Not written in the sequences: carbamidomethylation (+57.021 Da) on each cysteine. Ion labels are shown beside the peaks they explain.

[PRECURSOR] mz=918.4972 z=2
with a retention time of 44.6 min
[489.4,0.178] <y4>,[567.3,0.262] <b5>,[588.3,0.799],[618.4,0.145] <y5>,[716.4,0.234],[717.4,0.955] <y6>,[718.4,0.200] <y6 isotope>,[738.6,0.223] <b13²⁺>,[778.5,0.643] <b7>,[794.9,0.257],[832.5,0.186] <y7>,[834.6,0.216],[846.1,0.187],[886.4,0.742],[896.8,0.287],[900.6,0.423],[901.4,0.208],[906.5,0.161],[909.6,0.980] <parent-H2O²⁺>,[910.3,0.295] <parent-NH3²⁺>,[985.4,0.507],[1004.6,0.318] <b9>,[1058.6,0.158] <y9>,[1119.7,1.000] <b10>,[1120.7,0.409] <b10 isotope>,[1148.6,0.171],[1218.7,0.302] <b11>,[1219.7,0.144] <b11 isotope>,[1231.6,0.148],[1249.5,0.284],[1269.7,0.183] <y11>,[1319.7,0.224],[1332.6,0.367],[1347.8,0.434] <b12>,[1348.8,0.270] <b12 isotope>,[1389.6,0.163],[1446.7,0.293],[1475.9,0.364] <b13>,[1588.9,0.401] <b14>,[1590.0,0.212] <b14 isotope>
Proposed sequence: RPVLTPNPEDVEQLTK
How sure: 0.99
Formula: C80H134N22O27
Calculated mass: 1834.9789 Da
Error: +0.5 ppm
Matched intensity: 59%
Backbone bonds with an ion: 8 of 15

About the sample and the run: The sample comes from Cutibacterium granulosum DSM 20700. Protease for the digest: trypsin. Setup: Orbitrap Fusion Lumos, CID. Fragment tolerance: 0.5 m/z.